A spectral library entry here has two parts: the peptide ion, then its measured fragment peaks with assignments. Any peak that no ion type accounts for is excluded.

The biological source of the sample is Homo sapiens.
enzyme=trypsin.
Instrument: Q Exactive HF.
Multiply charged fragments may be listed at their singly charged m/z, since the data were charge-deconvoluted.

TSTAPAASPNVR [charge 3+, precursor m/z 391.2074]
155.0816 171 int TA-H2O
158.0924 258 y1-NH3
161.0922 197 a2
169.0970 215 int AP
171.0769 148 b2-H2O
173.0921 332 int TA
175.1186 676 y1
189.0871 211 b2
212.1025 212 int PN
240.1339 170 int APA
243.1436 343 y4^2
272.1250 114 b3-H2O
274.1870 137 y2
343.1604 202 b4-H2O
388.2318 246 y3
397.2216 110 y8-H2O^2
468.2544 124 y4-NH3
485.2820 999 y4
572.3117 312 y5
625.3377 134 y6-H2O
643.3448 252 y6
696.3764 111 y7-H2O
Reliability: 99%

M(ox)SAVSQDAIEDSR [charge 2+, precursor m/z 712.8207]
175.1193 430 y1
235.0746 999 b2
262.1512 658 y2
306.1124 524 b3
377.1814 269 y3
506.2161 256 y4
690.3391 405 y6
1020.4480 684 y9
1119.5253 251 y10
Reliability: 99%